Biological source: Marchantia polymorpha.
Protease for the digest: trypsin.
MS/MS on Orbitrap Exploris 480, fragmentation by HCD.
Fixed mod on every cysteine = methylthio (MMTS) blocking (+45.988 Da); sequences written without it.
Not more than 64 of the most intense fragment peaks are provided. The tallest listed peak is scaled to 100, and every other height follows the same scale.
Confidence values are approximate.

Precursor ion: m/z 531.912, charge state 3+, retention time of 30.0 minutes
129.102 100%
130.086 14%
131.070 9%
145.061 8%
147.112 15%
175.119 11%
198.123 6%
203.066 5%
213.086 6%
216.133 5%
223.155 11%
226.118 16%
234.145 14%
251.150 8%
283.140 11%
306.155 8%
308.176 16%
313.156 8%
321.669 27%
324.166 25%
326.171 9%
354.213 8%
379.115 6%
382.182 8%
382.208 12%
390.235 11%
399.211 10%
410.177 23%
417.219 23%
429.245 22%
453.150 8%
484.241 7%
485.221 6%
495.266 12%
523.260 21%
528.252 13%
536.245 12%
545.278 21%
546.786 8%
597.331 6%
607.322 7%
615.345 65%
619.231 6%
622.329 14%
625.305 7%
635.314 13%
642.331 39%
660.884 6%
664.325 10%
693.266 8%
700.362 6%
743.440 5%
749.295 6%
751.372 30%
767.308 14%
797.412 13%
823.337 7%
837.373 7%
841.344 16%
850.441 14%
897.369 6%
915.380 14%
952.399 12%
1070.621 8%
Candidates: {"SVHPDVSDDPQNQR": 0.99}
Calculated mass: 1592.7179 Da
Matched intensity: 27%
Backbone bonds with an ion: 8 of 13
Protein's organism: Marchantia polymorpha
Peptide ends: one end was not made by the enzyme
Order taken from the database: S1-H3, P4-D5, S7-D8, N12-Q13
Marked peaks:
* 175.12 = y1
* 306.16 = b3-H2O
* 313.16 = y5-NH3^2
* 321.67 = y5^2
* 324.17 = b3
* 399.21 = y3-H2O
* 417.22 = y3
* 528.25 = y4-NH3
* 536.25 = b5
* 545.28 = y4
* 607.32 = a6
* 625.31 = y5-NH3
* 635.31 = b6
* 642.33 = y5
* 837.37 = b8
* 952.40 = b9